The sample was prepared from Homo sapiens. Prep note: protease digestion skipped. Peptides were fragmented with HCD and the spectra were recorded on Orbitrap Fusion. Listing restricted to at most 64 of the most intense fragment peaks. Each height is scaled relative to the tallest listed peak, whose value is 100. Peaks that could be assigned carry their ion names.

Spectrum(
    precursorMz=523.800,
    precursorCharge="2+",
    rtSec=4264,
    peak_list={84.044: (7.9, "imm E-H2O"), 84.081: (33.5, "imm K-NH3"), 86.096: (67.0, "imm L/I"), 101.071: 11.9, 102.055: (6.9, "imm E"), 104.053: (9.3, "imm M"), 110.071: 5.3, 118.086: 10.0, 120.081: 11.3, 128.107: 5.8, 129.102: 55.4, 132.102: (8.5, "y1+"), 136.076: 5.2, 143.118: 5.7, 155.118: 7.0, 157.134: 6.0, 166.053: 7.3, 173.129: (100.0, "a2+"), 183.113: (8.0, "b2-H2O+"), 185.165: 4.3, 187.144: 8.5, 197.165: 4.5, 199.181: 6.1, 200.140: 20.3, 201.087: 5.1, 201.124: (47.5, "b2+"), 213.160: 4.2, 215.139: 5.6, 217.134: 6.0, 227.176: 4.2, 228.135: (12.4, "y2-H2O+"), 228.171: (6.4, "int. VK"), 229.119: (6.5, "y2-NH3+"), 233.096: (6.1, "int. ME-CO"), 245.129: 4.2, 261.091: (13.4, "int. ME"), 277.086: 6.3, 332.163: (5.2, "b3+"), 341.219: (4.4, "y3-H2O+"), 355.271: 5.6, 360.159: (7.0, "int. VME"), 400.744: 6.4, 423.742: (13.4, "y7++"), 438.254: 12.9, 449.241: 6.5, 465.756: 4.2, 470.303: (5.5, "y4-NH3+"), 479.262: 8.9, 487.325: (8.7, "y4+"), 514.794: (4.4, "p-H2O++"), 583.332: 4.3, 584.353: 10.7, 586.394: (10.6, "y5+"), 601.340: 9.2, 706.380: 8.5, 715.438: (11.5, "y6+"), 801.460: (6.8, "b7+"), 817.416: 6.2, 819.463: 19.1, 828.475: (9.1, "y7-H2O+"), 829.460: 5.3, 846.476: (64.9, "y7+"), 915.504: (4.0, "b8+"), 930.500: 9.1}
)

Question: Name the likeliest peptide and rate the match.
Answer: TVMEVKLNL
Probability correct: 0.99

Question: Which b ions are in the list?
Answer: b2, b3, b7 and b8.